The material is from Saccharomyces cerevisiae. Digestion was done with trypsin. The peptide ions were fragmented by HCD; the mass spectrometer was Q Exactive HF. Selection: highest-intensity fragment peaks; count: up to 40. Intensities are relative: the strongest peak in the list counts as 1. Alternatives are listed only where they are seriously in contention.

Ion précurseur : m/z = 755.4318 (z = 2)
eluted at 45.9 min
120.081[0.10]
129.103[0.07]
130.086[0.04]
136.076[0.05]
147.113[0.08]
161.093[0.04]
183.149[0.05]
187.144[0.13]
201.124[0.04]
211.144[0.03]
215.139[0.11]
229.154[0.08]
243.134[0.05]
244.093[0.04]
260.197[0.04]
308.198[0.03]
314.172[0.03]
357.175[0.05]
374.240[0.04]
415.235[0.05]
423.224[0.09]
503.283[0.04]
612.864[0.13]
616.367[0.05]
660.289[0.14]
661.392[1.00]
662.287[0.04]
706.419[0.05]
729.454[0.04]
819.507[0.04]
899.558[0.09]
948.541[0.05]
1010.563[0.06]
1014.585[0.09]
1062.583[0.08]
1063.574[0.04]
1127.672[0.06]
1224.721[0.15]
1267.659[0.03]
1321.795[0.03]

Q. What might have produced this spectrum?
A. TSPPLDGLLLENIK - firm, 99%

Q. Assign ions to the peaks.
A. y1-H2O at 129.103, y1-NH3 at 130.086, y1 at 147.113, a2 at 161.093, int(PL-CO) at 183.149, int(PL) at 211.144, int(LE-CO) at 215.139, int(LE) at 243.134, int(EN) at 244.093, y2 at 260.197, int(PPL) at 308.198, int(LEN) at 357.175, y3 at 374.240, int(PPLD) at 423.224, y4 at 503.283, y11++ at 612.864, y5 at 616.367, y12++ at 661.392, y6 at 729.454, y8 at 899.558, y9 at 1014.585, y10 at 1127.672, y11 at 1224.721

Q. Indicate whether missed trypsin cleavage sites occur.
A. None present.